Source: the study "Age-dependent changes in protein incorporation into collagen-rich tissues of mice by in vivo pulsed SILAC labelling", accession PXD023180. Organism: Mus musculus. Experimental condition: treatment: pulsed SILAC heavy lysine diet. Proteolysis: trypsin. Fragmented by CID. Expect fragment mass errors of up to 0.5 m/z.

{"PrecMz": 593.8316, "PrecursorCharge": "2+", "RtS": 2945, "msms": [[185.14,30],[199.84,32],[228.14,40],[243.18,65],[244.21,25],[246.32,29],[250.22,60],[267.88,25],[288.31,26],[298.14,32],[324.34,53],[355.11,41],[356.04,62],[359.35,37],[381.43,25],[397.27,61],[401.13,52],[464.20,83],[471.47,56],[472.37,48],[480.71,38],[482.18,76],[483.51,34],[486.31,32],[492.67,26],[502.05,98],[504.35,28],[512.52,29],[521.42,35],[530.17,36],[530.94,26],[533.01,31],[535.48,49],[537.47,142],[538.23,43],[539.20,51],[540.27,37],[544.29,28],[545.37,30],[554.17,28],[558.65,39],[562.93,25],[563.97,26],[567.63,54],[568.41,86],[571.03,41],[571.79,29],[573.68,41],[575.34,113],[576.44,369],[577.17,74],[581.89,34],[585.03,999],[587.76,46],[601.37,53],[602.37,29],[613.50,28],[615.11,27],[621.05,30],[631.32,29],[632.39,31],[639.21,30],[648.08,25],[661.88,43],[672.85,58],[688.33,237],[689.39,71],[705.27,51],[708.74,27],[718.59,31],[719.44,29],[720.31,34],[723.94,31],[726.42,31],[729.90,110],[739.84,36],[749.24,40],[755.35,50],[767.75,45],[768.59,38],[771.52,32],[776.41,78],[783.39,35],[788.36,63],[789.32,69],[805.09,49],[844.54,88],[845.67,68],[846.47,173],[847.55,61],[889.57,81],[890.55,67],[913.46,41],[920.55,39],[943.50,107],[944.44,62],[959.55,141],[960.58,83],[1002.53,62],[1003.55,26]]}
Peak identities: b2 228.14 | y2 250.22 | y3 397.27 | y4 544.29 | precursor-H2O^2 585.03 | y5 631.32 | y6 688.33 | y6 M+1 689.39 | y7 789.32 | y8 846.47 | y8 M+1 847.55 | y9 959.55 | y9 M+1 960.58
Top candidate: QVIGTGSFFPK(+6.02)
P(correct): 99%
Molecular formula: C50[13C]6H85N13O15
Theoretical neutral mass: 1185.6489 Da
Explained intensity: 32%
Bond coverage: 8 of 10
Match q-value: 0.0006
Protein match: Four and a half LIM domains protein 1 (Fhl1, P97447)
Organism: Mus musculus
Observed mass: 1185.649 Da
Stretches of unproven order: Q1-V2, P10-K11